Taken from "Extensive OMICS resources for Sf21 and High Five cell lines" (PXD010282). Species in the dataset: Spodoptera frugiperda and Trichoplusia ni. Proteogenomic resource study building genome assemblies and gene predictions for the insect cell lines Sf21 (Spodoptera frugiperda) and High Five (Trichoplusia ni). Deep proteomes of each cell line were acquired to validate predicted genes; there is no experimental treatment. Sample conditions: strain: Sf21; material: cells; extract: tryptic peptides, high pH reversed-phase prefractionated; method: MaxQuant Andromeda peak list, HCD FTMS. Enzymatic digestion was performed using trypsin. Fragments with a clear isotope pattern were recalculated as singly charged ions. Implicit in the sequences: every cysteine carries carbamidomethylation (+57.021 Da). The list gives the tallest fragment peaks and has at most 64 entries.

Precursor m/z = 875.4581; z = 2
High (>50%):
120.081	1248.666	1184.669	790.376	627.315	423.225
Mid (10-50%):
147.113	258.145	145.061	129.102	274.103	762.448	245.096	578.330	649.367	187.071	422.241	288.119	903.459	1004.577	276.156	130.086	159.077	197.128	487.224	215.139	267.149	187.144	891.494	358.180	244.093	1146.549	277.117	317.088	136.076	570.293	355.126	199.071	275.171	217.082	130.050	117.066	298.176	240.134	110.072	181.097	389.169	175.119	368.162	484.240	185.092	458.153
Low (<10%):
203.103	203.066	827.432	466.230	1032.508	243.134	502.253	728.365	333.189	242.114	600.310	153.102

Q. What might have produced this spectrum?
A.
- LTTGEPM(+15.99)LELAGVFQK (secure, 99%)

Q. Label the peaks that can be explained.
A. 120.08 [imm F], 129.10 [y(1)-H2O], 130.09 [y(1)-NH3], 147.11 [y(1)], 187.14 [a(2)], 197.13 [b(2)-H2O], 215.14 [b(2)], 258.15 [y(2)-NH3], 275.17 [y(2)], 288.12 [int TGE], 298.18 [b(3)-H2O], 358.18 [int PM(+15.99)L], 389.17 [int TTGE], 422.24 [y(3)], 484.24 [b(5)-H2O], 487.22 [int EPM(+15.99)L], 502.25 [b(5)], 578.33 [y(5)], 600.31 [int PM(+15.99)LEL], 649.37 [y(6)], 762.45 [y(7)], 891.49 [y(8)], 1004.58 [y(9)], 1184.67 [y(11)-CH4SO], 1248.67 [y(11)]

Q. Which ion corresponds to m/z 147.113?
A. Identity of m/z 147.113: y(1) - the last residue (K), charge 1+.

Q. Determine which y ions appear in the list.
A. y1, y2, y3, y5, y6, y7, y8, y9 and y11.